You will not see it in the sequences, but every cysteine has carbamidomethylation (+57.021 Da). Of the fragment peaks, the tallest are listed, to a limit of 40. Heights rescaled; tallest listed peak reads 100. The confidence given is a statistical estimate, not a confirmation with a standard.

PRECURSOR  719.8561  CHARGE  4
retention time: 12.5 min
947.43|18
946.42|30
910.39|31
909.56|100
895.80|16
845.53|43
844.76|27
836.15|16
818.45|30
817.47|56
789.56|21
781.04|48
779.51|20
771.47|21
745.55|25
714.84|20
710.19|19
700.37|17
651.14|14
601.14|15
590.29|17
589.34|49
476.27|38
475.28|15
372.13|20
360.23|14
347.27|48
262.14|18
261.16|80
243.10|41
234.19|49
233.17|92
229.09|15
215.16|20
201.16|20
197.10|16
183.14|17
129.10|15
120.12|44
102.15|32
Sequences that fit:
#1 FIVDYCEKHPEAAQEIEVELELSK, probability 0.99
Modified residues: only the fixed ones
Formula: C128H198N30O43S
Precursor error: +0.1 ppm
Explained intensity: 66%
Bonds covered: 12 of 23
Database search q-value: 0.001
Precursor neutral mass: 2875.395 Da
Residues the ladder does not order: F1-I2, Y5-A12, Q14-E15, V18-E19, S23-K24
Assigned peaks:
234.19 → y2
347.27 → y3
476.27 → y4
589.34 → y5
817.47 → y7
946.42 → y8
261.16 → b2
360.23 → b3
475.28 → b4
745.55 → b12^2
781.04 → b13^2
909.56 → b15^2
129.10 → y1-H2O
700.37 → y6-H2O
243.10 → b2-H2O
233.17 → a2
120.12 → immonium F
590.29 → y5 13C
818.45 → y7 13C
947.43 → y8 13C

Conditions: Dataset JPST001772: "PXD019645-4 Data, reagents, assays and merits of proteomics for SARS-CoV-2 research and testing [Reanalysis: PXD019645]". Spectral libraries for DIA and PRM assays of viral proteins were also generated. Proteins were digested with trypsin. Analysis was carried out on Orbitrap Fusion Lumos. Fragments were measured at unit resolution, so match them within 0.5 m/z.